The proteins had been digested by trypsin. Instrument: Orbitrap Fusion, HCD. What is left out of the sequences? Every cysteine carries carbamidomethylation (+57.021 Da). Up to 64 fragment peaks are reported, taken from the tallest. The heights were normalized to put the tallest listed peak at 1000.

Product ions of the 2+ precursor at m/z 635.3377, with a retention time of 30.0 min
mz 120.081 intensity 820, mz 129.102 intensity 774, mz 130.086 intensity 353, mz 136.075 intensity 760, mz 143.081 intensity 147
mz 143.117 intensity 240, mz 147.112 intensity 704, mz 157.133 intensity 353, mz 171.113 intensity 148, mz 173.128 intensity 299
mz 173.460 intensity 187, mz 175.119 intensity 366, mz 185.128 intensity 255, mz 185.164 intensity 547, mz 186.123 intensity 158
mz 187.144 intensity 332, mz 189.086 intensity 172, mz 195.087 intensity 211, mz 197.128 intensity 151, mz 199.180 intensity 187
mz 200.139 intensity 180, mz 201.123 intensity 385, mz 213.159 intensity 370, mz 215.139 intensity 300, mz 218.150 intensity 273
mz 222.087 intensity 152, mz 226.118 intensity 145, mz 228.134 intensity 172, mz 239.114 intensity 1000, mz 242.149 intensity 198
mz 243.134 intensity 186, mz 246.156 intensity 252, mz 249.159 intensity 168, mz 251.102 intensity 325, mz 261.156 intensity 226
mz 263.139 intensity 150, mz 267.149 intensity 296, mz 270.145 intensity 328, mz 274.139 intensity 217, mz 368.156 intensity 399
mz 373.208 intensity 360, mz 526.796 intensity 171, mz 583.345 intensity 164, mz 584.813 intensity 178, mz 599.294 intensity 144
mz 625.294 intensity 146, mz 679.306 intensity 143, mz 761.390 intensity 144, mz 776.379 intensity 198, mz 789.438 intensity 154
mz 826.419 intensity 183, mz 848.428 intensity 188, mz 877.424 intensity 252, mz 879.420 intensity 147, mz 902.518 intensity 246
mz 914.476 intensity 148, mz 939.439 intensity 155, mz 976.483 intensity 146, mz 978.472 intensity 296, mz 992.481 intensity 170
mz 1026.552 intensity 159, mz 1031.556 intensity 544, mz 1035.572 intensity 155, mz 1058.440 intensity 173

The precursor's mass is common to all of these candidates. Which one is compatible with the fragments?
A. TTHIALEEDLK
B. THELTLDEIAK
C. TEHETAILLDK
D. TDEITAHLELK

Candidate B. Ion types: b and y; matched: 2 for A, 9 for B, 4 for C and 2 for D.

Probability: 99%
Marked peaks: {"147.11": "y1 +K", "218.15": "y2 +A", "789.44": "y7", "902.52": "y8 +L", "1031.56": "y9 +E", "584.81": "y10++ +H", "239.11": "b2 +TH", "368.16": "b3 +E", "939.44": "b8", "129.10": "y1-H2O", "130.09": "y1-NH3", "200.14": "y2-H2O", "201.12": "y2-NH3"}